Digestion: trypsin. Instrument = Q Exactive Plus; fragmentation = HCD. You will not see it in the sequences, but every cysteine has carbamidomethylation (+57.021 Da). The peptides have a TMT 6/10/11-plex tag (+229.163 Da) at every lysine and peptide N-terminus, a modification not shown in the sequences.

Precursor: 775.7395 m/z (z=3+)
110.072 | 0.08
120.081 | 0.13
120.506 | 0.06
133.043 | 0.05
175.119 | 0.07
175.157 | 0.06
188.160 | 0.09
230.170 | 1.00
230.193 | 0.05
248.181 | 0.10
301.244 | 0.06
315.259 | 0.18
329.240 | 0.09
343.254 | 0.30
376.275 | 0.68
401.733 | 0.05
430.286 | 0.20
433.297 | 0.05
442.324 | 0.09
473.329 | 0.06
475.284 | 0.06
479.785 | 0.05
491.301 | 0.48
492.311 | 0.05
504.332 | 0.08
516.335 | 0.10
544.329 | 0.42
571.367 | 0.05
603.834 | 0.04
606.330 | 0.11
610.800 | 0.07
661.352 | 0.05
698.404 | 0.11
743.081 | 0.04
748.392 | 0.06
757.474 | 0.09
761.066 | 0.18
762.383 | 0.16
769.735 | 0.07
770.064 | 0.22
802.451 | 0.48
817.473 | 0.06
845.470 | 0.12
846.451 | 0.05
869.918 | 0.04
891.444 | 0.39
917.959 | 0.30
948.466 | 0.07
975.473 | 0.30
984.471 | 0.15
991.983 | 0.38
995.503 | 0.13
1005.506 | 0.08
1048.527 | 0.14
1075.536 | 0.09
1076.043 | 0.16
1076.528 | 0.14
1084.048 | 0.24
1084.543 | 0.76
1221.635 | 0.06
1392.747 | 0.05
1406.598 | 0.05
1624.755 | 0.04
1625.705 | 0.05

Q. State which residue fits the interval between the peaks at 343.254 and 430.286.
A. The residue mass of serine (S) is 87.032, which matches the gap of 87.032.

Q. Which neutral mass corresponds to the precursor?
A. The expression (m/z − 1.00728) × 3 evaluates to 2324.197 Da.

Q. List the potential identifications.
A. LSNPGFCNTFRPVDDK (very strong)

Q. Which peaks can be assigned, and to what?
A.
mz,ion
376.275,y1
491.301,y2
606.330,y3
802.451,y5
401.733,y5^2
479.785,y6^2
603.834,y8^2
891.444,y13^2
948.466,y14^2
991.983,y15^2
343.254,b1
430.286,b2
544.329,b3
698.404,b5
845.470,b6
1005.506,b7
762.383,b11^2
917.959,b14^2
975.473,b15^2
315.259,a1
516.335,a3
817.473,a6
769.735,prec-H2O^3
770.064,prec-NH3^3
120.081,Imm-F
133.043,Imm-C(cam)
230.170,whole tag

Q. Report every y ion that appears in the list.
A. y1, y2, y3, y5, y6, y8, y13, y14 and y15.